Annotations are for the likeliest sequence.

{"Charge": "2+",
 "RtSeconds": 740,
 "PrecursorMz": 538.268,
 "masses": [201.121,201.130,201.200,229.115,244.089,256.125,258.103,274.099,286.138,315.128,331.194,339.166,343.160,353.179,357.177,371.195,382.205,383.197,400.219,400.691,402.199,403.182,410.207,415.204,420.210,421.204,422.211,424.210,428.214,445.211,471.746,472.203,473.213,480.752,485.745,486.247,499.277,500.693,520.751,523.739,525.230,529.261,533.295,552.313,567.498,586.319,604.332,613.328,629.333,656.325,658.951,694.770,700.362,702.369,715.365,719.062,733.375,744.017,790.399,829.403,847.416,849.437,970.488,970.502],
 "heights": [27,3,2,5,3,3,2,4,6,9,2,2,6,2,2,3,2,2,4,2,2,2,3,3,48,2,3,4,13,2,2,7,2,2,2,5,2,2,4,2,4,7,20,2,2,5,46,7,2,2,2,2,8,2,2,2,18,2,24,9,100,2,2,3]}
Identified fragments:
847.416	y9
420.210	y4
604.332	y6
201.121	a2
790.399	y8
533.295	y5
733.375	y7
315.128	GGEA internal
829.403	y9-H2O
529.261	p-H2O++
472.203	b5
286.138	b3
343.160	b4
229.115	b2
586.319	y6-H2O
525.230	b6-H2O
424.210	y9++
274.099	y3-H2O
371.195	GEAI internal
415.204	y9-H2O++
656.325	b7
402.199	y4-H2O
480.752	y10++
357.177	LGGE internal
403.182	y4-NH3
715.365	y7-H2O
471.746	y10-H2O++
First choice: DLGGEAIKGSE
Certainty: very high
Modifications: none
Elemental formula: C44H74N12O19
Share of listed intensity explained: 78%
Bond coverage: 7 of 10
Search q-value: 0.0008
Neutral mass: 1074.521 Da

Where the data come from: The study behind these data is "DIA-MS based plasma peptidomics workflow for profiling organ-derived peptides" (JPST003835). The biological source of the sample is Mus musculus. The sample: material: pancreas; extract: endogenous peptide extract. The samples were not digested with a protease. Instrument | timsTOF HT.